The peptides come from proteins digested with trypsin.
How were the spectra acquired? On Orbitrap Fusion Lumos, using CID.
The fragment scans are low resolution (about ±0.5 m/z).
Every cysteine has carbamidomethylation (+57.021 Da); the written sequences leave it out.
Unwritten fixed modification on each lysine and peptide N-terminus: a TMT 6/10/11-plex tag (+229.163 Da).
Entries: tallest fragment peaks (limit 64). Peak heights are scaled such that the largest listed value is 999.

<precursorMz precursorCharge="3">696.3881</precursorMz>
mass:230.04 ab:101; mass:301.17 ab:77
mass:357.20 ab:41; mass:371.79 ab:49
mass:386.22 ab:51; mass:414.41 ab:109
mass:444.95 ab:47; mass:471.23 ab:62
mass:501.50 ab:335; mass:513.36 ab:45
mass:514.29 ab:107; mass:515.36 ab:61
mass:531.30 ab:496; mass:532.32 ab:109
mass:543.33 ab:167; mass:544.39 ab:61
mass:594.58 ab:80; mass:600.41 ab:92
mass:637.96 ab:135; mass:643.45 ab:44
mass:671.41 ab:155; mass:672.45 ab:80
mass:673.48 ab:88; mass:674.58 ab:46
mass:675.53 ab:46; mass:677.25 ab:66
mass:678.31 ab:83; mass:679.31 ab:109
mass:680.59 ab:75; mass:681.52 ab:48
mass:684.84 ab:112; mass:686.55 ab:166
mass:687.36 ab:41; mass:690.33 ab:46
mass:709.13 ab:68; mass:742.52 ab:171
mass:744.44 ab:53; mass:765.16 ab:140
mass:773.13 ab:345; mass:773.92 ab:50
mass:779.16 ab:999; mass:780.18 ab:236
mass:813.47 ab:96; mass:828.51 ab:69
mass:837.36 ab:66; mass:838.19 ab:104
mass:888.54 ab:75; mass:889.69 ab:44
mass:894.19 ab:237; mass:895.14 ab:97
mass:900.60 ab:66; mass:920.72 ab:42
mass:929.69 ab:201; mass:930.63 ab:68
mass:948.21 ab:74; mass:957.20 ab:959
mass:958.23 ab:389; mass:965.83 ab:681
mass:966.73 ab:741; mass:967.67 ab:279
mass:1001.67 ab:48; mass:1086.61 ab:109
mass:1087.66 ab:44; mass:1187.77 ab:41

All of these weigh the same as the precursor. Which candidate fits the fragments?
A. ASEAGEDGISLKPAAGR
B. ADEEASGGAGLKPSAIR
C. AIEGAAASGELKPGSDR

C, that is, AIEGAAASGELKPGSDR.

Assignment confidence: 99%
Peak labels:
779.16 b12++
957.20 b16++
531.30 y5
773.13 y14++
501.50 y7++
894.19 y16++
742.52 b6
543.33 b3
671.41 b5
637.96 y10++
1086.61 b10
414.41 b2
532.32 y5 iso1
514.29 y5-NH3
813.47 b7
600.41 b4
673.48 y11++
672.45 b5 iso1
594.58 y9++
301.17 b1
888.54 y6
828.51 y15-H2O++
709.13 y12++
900.60 b8
544.39 b3 iso1
744.44 y13++
1001.67 y7
444.95 y6++
513.36 y5-H2O
643.45 a5
889.69 y6 iso1
1087.66 b10 iso1
1187.77 y9